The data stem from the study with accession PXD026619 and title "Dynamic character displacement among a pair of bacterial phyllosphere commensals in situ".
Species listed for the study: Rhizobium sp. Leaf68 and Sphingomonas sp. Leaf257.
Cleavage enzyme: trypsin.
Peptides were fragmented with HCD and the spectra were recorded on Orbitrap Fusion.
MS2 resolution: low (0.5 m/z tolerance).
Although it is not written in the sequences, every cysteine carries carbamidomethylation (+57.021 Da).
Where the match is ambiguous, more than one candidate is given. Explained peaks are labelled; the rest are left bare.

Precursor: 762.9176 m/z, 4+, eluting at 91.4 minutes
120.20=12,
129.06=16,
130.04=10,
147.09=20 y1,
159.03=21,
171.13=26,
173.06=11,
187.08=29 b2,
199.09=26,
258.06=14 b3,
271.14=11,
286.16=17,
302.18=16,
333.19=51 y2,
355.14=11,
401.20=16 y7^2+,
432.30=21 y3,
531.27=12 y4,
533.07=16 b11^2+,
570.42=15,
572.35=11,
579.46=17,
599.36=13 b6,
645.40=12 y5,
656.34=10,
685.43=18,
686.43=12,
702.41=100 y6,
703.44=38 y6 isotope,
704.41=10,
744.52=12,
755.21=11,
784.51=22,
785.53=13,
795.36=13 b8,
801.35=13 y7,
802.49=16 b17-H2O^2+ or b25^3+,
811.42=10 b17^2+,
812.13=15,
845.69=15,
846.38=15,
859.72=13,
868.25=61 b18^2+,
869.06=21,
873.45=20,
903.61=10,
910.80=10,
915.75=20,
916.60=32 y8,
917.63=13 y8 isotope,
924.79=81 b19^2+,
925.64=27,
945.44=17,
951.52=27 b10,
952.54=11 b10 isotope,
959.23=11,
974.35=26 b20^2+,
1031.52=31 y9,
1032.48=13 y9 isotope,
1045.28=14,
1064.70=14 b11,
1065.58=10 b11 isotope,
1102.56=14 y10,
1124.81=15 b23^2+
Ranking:
- GEAQGRPVGVIVDKTGGLLVADDVGNVVWK - very high, 99%
Theoretical neutral mass: 3047.6404 Da
Bonds covered: 19 of 29
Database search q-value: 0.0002
Residues the ladder does not order: G1-E2, Q4-R6, P7-V8, G9-V10, V12-G17